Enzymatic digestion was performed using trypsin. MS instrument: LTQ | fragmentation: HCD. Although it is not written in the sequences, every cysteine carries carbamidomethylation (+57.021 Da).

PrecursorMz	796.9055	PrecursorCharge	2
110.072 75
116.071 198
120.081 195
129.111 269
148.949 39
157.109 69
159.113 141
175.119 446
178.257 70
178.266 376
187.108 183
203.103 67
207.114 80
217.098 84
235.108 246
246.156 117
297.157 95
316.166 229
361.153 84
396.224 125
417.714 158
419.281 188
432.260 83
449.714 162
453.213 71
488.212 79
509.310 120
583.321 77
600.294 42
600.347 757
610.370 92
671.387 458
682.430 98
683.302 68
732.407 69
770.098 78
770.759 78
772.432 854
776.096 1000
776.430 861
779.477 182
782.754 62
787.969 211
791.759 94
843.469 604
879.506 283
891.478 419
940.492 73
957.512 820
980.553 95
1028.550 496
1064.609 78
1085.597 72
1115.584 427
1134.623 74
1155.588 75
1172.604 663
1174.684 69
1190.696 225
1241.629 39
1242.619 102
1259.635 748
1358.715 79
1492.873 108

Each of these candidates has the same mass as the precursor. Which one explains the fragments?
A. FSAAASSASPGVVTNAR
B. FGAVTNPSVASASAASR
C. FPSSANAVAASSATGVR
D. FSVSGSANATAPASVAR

D; FSVSGSANATAPASVAR. Matched fragment ions of the b and y series: 4 for A, 1 for B, 2 for C and 14 for D.

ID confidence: near certain, 99%
Matched peaks:
* 120.081 = imm(F)
* 157.109 = y1-H2O
* 159.113 = internal-SV-CO
* 175.119 = y1
* 187.108 = internal-SV
* 207.114 = a2
* 217.098 = b2-H2O
* 235.108 = b2
* 246.156 = y2
* 316.166 = b3-H2O
* 432.260 = y4
* 583.321 = y6-NH3
* 600.347 = y6
* 671.387 = y7
* 772.432 = y8
* 843.469 = y9
* 940.492 = y10-NH3
* 957.512 = y10
* 1028.550 = y11
* 1115.584 = y12
* 1155.588 = y13-NH3
* 1172.604 = y13
* 1241.629 = y14-H2O
* 1242.619 = y14-NH3
* 1259.635 = y14
* 1358.715 = y15